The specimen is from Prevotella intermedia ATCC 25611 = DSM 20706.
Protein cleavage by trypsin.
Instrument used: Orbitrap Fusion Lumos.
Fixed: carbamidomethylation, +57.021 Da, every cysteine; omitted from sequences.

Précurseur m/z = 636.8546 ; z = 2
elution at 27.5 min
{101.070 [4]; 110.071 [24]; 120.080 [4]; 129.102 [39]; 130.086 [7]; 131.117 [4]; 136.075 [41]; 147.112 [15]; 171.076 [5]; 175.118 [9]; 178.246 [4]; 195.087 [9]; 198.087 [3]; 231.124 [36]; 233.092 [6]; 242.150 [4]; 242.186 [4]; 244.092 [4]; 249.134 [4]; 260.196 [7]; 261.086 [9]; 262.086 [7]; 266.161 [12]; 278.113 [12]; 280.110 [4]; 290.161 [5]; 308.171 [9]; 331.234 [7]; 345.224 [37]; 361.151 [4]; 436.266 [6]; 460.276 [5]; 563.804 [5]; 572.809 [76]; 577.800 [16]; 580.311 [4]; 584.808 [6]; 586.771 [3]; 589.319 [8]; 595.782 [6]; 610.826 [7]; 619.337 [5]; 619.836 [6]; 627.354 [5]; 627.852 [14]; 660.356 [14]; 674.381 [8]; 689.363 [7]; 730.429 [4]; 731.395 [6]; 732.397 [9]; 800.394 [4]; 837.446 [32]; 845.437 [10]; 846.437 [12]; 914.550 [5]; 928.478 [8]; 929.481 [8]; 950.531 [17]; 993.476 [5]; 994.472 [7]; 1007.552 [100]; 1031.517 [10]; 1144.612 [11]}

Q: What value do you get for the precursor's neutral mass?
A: Applying (m/z − 1.00728) × 2 yields 1271.695 Da.

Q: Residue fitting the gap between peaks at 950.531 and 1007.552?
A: Gap: 57.021 | Match: glycine (G) | Residue mass: 57.021

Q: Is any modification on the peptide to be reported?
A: The answer is no.

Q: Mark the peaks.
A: 110.071 [imm. H], 136.075 [imm. Y], 175.118 [y1], 195.087 [HG internal], 249.134 [b2-NH3], 266.161 [b2], 308.171 [HGI internal], 345.224 [y3], 436.266 [b4], 563.804 [y10-H2O²⁺], 572.809 [y10²⁺], 627.852 [parent-H2O²⁺], 674.381 [y6], 837.446 [y7], 950.531 [y8], 1007.552 [y9], 1144.612 [y10]

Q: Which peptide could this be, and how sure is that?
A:
1. KHGIYTLDGIR (confidence 99%)
Apparently also in the isolation window: YNM(ox)NAAEEALK (2+), giving 147.112 [y1], 260.196 [y2], 278.113 [b2], 331.234 [y3], 460.276 [y4], 589.319 [y5], 660.356 [y6], 731.395 [y7], 845.437 [y8]